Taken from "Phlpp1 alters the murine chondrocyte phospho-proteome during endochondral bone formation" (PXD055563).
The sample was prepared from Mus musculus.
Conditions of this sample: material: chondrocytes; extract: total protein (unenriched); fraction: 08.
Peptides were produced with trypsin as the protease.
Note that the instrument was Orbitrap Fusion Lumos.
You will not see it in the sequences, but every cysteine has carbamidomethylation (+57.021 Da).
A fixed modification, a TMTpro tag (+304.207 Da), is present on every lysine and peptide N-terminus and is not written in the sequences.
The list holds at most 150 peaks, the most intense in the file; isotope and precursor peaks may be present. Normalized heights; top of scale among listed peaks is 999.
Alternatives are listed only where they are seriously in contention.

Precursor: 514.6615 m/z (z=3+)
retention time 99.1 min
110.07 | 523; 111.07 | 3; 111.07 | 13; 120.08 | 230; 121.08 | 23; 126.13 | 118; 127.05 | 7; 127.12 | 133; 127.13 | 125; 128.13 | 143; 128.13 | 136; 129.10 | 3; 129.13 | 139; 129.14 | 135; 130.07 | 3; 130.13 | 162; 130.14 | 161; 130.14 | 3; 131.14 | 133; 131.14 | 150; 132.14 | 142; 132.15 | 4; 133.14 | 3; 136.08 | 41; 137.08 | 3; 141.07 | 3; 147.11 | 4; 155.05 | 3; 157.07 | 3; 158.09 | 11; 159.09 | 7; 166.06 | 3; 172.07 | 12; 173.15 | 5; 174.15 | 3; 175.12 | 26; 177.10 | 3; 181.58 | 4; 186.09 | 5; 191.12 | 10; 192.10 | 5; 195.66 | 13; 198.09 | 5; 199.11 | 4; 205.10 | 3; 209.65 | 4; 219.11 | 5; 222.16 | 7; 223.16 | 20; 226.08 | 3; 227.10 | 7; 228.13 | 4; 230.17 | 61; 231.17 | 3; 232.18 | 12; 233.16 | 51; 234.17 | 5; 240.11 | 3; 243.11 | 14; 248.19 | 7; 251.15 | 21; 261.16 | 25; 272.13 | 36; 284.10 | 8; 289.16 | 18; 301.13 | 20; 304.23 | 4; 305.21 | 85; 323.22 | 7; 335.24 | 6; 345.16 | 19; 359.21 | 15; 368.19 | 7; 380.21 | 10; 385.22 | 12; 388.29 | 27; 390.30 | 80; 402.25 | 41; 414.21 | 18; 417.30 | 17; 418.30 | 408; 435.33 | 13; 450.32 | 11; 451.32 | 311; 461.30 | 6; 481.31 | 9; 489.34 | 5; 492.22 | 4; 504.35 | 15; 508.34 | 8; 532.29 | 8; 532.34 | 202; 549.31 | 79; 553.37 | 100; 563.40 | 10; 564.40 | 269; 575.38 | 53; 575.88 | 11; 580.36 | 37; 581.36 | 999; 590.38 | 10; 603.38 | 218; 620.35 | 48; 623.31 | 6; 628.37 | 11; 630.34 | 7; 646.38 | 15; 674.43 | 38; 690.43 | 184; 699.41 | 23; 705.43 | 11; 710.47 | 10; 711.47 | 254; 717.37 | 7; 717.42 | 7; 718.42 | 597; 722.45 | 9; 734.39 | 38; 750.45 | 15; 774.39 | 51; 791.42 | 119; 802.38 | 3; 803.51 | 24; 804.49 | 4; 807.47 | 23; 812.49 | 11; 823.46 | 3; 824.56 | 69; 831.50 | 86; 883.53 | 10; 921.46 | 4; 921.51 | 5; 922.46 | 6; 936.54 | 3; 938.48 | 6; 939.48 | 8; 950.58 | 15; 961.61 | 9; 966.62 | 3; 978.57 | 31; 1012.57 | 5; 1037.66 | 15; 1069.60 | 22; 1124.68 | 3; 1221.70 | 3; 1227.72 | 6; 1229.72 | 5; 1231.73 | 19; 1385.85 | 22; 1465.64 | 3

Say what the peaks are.
| m/z | ion |
|---|---|
| 110.07 | Imm-H |
| 111.07 | Imm-H M+1 |
| 120.08 | Imm-F |
| 121.08 | Imm-F M+1 |
| 126.13 | reporter |
| 127.12 | reporter |
| 127.13 | reporter |
| 128.13 | reporter |
| 128.13 | reporter |
| 129.13 | reporter |
| 129.14 | reporter |
| 130.13 | reporter |
| 130.14 | reporter |
| 130.14 | reporter |
| 131.14 | reporter |
| 131.14 | reporter |
| 132.14 | reporter |
| 132.15 | reporter |
| 133.14 | reporter |
| 136.08 | Imm-Y |
| 137.08 | Imm-Y M+1 |
| 223.16 | internal HL-CO |
| 233.16 | internal LF-CO |
| 234.17 | internal LF-CO M+1 |
| 251.15 | internal HL |
| 261.16 | internal LF |
| 301.13 | internal YH |
| 305.21 | whole tag |
| 390.30 | a1 |
| 414.21 | internal YHL |
| 418.30 | b1 |
| 451.32 | y1 |
| 481.31 | y5 2+ |
| 553.37 | a2 |
| 564.40 | y2 |
| 581.36 | b2 |
| 690.43 | a3 |
| 711.47 | y3 |
| 718.42 | b3 |
| 803.51 | a4 |
| 824.56 | y4 |
| 831.50 | b4 |
| 950.58 | a5 |
| 961.61 | y5 |
| 978.57 | b5 |
| 1124.68 | y6 |

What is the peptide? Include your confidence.
LYHLFLK (confidence 99%)
Probable co-eluting peptide: LNAFGNAFLNR [z=3] - y1 175.12, y2 289.16, y3 402.25, b2 532.34, y4 549.31, b3 603.38, y5 620.35, y6 734.39, b4 750.45, y7 791.42, b5 807.47, b6 921.51, y8 938.48